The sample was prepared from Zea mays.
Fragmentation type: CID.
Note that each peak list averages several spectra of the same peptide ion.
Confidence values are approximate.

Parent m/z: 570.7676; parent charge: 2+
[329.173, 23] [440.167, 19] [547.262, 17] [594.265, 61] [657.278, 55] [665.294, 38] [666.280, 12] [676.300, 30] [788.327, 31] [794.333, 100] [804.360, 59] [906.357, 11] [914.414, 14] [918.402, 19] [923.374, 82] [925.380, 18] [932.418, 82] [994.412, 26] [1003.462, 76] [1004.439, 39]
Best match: HAQQEAEEAK - 99%
Modified residues: none | Monoisotopic mass: 1139.5207 Da | Order taken from the database: none
Annotation:
y5: 547.262
y6: 676.300
y7: 804.360
y8: 932.418
y9: 1003.462
b5: 594.265
b6: 665.294
b7: 794.333
b8: 923.374
b9: 994.412
y3-18: 329.173
y8-18: 914.414
b8-17: 906.357